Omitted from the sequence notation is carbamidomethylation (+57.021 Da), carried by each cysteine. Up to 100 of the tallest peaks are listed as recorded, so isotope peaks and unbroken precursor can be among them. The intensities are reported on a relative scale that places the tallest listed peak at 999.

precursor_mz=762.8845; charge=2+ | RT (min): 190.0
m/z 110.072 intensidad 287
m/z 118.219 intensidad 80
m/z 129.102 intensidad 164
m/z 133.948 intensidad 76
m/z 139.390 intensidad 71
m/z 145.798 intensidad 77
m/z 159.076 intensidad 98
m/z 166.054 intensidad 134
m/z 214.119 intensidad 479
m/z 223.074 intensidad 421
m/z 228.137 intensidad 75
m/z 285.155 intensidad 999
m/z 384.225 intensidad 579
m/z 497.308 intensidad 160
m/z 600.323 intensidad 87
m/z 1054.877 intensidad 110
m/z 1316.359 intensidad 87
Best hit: (+43.01)-AVAVIAEYLESLGM(+15.99) (40%)
Fragment annotation:
| m/z | ion |
|---|---|
| 285.155 | b3 |
| 384.225 | b4 |
| 214.119 | b2 |
| 223.074 | y2 |
| 497.308 | b5 |
| 166.054 | y1 |
| 159.076 | y2-CH4SO |

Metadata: The sample derives from Nematostella vectensis. The enzyme used for digestion was trypsin. MS2 spectra: HCD, acquired on Q Exactive.